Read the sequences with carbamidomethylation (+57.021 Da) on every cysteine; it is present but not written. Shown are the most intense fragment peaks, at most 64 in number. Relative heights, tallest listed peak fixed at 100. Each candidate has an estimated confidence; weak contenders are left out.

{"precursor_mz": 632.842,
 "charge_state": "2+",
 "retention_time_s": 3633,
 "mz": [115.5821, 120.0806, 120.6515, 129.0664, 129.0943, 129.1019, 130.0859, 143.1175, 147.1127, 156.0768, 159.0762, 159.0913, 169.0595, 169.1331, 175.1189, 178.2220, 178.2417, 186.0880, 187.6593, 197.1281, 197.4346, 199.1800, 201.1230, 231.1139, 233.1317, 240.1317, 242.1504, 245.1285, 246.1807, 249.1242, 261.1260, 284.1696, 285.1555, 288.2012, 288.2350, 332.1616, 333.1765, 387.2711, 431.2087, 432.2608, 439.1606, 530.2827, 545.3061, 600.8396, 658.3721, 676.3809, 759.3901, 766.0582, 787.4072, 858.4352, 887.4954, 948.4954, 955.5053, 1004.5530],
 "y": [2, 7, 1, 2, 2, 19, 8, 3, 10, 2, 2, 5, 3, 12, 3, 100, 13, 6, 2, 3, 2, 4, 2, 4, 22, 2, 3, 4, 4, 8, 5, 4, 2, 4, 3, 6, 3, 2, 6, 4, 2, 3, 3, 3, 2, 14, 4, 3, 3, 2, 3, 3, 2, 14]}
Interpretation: M[Oxidation]IAEKPFWVK
Certainty: confident
Mods: oxidation on M1
Formula: C61H93N13O14S
Monoisotopic mass: 1263.6686 Da
Bond coverage: 6 of 9
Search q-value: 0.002
Neutral mass: 1263.669 Da
Labelled peaks: 233.1317 is a2; 129.1019 is y1-H2O; 676.3809 is y5; 1004.5530 is y8; 147.1127 is y1; 130.0859 is y1-NH3; 120.0806 is imm F; 332.1616 is b3; 431.2087 is internal-PFW; 261.1260 is b2; 159.0913 is imm W; 246.1807 is y2; 432.2608 is y3; 197.1281 is b2-CH4SO; 600.8396 is parent-CH4SO^2+; 955.5053 is b8-CH4SO

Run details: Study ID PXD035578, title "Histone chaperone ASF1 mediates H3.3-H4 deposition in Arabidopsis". The origin of the sample is Arabidopsis thaliana. The sample: strain: Col-0; method: IP-MS, 140 min gradient, Orbitrap. Protease used: trypsin. Fragmented by HCD.